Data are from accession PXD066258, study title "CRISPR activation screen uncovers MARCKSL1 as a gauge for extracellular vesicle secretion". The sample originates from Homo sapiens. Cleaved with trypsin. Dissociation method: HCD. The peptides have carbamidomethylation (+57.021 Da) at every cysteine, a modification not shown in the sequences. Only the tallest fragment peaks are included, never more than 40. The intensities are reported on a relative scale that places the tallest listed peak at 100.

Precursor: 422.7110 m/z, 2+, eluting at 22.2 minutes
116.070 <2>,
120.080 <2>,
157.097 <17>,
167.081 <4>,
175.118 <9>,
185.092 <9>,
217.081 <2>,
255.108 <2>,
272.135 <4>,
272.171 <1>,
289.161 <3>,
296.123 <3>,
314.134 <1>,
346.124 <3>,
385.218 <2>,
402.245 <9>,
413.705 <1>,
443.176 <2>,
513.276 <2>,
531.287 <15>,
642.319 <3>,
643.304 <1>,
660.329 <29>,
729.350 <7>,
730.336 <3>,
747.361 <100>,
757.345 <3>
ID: PSEELNR 99%
Formula: C34H57N11O14 | Intensity explained: 96% | Backbone bonds with an ion: 6 of 6 | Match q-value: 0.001 | Protein match: Eukaryotic translation initiation factor 4 gamma 1 (EIF4G1, Q04637) | Peptide ends: one end was not made by the enzyme
Assigned peaks:
116.070 <2> (?),
120.080 <2> (?),
157.097 <17> (a2),
167.081 <4> (b2-H2O),
175.118 <9> (y1),
185.092 <9> (b2),
217.081 <2> (int. SE),
255.108 <2> (?),
272.135 <4> (y2-NH3),
272.171 <1> (?),
289.161 <3> (y2),
296.123 <3> (b3-H2O),
314.134 <1> (b3),
346.124 <3> (int. SEE),
385.218 <2> (y3-NH3),
402.245 <9> (y3),
413.705 <1> (prec-H2O++),
443.176 <2> (b4),
513.276 <2> (y4-H2O),
531.287 <15> (y4),
642.319 <3> (y5-H2O),
643.304 <1> (y5-NH3),
660.329 <29> (y5),
729.350 <7> (y6-H2O),
730.336 <3> (y6-NH3),
747.361 <100> (y6),
757.345 <3> (?)